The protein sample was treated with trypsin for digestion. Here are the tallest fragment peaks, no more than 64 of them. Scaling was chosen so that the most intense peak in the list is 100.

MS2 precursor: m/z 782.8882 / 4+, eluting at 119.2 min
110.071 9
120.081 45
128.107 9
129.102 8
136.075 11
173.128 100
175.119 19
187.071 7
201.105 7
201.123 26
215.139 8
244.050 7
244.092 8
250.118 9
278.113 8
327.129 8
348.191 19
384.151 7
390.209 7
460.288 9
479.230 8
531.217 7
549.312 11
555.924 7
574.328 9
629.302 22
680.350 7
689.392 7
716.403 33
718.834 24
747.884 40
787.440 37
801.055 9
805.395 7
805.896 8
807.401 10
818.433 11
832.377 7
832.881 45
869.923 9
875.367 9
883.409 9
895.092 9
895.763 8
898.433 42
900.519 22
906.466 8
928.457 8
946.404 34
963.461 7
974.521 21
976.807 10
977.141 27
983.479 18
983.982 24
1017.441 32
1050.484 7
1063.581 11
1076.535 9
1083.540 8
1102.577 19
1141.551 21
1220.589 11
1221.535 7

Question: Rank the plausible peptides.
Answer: SIFVYTHDSIGLGEDGPTHQGVEQTATLR (prob. 99%)

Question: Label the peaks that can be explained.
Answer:
  110.071 immonium H
  120.081 immonium F
  136.075 immonium Y
  173.128 a2
  175.119 y1
  187.071 internal GE
  201.123 b2
  215.139 internal TL
  348.191 b3
  460.288 y4
  689.392 y6
  747.884 y14(2+)
  805.395 y15(2+)
  805.896 y15(2+)+i
  818.433 y7
  869.923 y16(2+)
  898.433 y17(2+)
  963.461 b8
  974.521 y9
  976.807 y27(3+)
  977.141 y27(3+)+i
  983.479 y19(2+)
  983.982 y19(2+)+i
  1050.484 b9
  1083.540 y21(2+)
  1102.577 y10
  1220.589 b11

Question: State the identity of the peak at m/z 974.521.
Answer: The identity of the m/z 974.521 peak is y9: the last 9 residues (GVEQTATLR), charge 1+.